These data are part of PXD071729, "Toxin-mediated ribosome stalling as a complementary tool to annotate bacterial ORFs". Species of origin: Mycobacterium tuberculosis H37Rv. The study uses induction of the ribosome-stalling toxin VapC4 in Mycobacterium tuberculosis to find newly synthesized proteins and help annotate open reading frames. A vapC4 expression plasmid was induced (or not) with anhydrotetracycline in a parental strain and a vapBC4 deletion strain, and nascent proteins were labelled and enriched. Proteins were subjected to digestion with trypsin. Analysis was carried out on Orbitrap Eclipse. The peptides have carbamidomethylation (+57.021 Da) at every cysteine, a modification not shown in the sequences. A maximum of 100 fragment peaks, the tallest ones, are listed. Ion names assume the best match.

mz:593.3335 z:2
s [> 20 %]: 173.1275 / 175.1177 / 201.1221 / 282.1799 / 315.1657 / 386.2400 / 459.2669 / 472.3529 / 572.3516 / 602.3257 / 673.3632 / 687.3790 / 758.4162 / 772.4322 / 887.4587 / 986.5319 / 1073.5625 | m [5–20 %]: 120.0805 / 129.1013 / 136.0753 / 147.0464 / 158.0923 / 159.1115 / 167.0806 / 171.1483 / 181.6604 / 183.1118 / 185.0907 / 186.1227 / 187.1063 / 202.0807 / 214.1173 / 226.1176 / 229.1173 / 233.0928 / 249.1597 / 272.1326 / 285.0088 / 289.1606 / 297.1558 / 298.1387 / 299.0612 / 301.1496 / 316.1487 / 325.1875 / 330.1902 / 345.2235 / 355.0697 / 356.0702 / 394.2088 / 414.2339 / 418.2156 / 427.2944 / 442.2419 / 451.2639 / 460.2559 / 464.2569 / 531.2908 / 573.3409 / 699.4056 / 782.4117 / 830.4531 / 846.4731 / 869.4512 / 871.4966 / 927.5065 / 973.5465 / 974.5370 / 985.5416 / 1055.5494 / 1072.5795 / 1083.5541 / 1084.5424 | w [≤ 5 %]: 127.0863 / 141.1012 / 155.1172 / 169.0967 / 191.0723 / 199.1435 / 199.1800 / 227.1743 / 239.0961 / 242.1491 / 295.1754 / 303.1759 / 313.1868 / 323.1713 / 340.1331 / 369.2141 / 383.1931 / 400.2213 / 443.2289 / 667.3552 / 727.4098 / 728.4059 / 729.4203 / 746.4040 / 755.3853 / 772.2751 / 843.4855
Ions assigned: y1 175.1177, y2 289.1606, y4 531.2908, y5 602.3257, y6 673.3632, y7 772.4322, y8 871.4966, y9 985.5416, y10 1072.5795, b2 201.1221, b3 315.1657, b4 414.2339, y1-NH3 158.0923, y2-NH3 272.1326, y10-NH3 1055.5494, b2-H2O 183.1118, b3-H2O 297.1558, b3-NH3 298.1387, a2 173.1275, a4 386.2400, internal VAA 242.1491, internal SNV 301.1496, internal NVV 313.1868, internal SNVV 400.2213
Candidate: LSNVVAALENR
Confidence: near certain, 99%
Modifications: none
Elemental formula: C50H88N16O17
Theoretical neutral mass: 1184.6513 Da
Bond coverage: 9 of 10
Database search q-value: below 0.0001
Organism: Mycobacterium tuberculosis
Neutral mass: 1184.652 Da
Order not fixed by the main ion series: L8-E9
Probable co-eluting peptide: LSVEADINGLR (2+), giving y3 345.2235, y4 459.2669, y5 572.3516, y6 687.3790, y7 758.4162, y8 887.4587, y9 986.5319, y10 1073.5625